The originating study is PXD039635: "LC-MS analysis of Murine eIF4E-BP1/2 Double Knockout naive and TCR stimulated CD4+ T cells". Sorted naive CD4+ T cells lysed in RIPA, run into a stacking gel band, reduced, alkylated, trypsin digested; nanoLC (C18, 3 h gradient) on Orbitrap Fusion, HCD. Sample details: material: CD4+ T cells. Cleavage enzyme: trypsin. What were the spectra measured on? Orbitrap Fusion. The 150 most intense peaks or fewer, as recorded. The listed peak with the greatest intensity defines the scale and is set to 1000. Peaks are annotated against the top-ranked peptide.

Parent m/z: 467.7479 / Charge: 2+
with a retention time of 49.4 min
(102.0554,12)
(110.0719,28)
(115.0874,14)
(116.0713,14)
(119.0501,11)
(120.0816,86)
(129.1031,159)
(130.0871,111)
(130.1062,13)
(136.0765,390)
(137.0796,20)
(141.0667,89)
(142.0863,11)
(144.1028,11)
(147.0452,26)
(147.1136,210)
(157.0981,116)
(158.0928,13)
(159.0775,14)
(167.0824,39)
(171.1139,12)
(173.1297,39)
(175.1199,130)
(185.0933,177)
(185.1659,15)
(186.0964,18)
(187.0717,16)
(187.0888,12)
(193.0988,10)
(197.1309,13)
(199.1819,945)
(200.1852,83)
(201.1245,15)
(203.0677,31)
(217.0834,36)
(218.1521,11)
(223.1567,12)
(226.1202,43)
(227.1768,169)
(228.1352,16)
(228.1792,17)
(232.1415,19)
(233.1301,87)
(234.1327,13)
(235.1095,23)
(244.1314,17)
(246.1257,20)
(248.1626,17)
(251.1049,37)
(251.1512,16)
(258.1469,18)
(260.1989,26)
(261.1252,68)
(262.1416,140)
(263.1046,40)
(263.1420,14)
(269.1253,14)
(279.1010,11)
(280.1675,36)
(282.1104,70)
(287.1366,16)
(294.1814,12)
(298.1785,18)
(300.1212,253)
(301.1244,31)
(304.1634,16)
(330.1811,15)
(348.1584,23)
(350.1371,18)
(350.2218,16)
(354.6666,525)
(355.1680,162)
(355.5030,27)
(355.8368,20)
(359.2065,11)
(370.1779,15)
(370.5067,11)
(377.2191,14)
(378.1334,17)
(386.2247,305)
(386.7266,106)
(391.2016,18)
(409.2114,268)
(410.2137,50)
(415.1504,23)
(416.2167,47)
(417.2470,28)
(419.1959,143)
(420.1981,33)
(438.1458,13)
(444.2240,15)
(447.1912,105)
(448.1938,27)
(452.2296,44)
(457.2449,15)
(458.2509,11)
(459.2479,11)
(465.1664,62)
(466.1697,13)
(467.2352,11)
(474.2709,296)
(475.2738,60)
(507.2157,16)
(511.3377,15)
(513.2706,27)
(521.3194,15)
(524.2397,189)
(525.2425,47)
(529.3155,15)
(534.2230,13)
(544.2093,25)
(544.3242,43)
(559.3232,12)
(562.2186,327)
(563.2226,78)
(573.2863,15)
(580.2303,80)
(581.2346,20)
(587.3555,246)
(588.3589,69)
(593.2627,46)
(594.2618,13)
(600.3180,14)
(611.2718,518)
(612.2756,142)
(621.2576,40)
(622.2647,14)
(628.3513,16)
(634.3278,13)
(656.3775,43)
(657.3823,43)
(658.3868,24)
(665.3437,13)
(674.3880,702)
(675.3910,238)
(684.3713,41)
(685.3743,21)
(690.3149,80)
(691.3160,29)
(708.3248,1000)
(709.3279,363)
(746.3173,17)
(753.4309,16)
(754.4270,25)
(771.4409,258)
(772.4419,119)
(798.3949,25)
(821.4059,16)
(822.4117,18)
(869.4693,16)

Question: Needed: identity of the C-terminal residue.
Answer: The residue is lysine (K).

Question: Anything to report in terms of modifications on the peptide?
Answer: No modifications to list.

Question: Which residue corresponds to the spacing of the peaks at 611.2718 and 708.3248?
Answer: The gap is 97.0530, which matches proline (P), residue mass 97.0528.

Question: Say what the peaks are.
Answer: 147.11 y1 +K, 262.14 y2 +D, 409.21 y3 +F, 524.24 y4 +D, 611.27 y5 +S, 708.32 y6 +P, 354.67 y6²⁺, 821.41 y7 +L, 227.18 b2 +LL, 129.10 y1-H2O, 130.09 y1-NH3, 244.13 y2-H2O, 391.20 y3-H2O, 507.22 y4-NH3, 593.26 y5-H2O, 690.31 y6-H2O, 199.18 a2, 157.10 internal PS-CO, 167.08 internal PS-H2O, 185.09 internal PS, 203.07 internal SD, 235.11 internal DF-CO, 263.10 internal DF, 280.17 internal LPS-H2O, 282.11 internal PSD-H2O, 298.18 internal LPS, 300.12 internal PSD, 350.14 internal SDF, 378.13 internal DFD, 447.19 internal PSDF, 465.17 internal SDFD, 562.22 internal PSDFD, 120.08 imm F, 130.11 y1-H2O+i, 186.10 internal PS+i, 200.19 a2+i, 228.18 b2+i, 263.14 y2+i, 301.12 internal PSD+i, 355.17 y6²⁺+i, 410.21 y3+i, 448.19 internal PSDF+i, 466.17 internal SDFD+i, 525.24 y4+i, 563.22 internal PSDFD+i, 594.26 y5-H2O+i, 612.28 y5+i, 691.32 y6-H2O+i, 709.33 y6+i

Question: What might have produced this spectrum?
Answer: LLPSDFDK - 0.99
Another precursor seems to contribute: YPSLGLER, charge 2, m/z 467.75; its peaks: 175.12 y1, 261.13 b2, 304.16 y2, 348.16 b3, 417.25 y3, 474.27 y4, 587.36 y5, 674.39 y6, 771.44 y7